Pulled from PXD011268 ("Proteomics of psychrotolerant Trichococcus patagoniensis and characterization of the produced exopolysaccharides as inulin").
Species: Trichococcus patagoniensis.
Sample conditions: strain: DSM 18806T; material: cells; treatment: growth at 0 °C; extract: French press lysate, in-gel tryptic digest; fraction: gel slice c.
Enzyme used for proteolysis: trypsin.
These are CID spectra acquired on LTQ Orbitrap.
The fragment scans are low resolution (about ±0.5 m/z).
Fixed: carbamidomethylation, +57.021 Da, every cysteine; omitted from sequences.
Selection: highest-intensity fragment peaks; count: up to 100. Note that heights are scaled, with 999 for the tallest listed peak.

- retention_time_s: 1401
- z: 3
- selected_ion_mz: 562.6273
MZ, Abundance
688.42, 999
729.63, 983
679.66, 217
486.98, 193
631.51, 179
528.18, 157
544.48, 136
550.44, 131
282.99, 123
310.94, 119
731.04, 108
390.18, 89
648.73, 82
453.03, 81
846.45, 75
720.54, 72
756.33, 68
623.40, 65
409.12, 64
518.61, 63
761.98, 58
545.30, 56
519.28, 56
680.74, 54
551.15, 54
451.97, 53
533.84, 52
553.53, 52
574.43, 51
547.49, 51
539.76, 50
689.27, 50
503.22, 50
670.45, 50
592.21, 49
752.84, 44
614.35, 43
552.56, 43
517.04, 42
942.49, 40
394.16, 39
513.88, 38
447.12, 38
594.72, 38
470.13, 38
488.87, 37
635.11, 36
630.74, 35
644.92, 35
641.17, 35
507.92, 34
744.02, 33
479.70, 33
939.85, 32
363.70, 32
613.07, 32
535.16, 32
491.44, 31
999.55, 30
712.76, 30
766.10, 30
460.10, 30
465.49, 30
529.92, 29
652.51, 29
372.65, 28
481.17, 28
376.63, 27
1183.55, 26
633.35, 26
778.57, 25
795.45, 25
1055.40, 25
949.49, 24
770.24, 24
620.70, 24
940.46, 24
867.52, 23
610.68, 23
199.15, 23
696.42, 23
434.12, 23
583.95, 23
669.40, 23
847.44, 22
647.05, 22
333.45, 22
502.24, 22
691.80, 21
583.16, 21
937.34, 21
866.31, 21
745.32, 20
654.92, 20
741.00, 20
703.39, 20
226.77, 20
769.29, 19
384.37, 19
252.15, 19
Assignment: YFSTTRGEIGAINTR, confident
Mods: none; Bonds covered: 6 of 14; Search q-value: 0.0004; Organism: Trichococcus patagoniensis; Measured neutral mass: 1684.860 Da
Fragment ions: 282.99 = a2, 310.94 = b2, 390.18 = y3, 503.22 = y4, 528.18 = b9++, 574.43 = y5, 631.51 = y6, 648.73 = b12++, 679.66 = y13-H2O++ or y13-NH3++, 688.42 = y13++, 942.49 = b8, 1055.40 = b9, 1183.55 = b11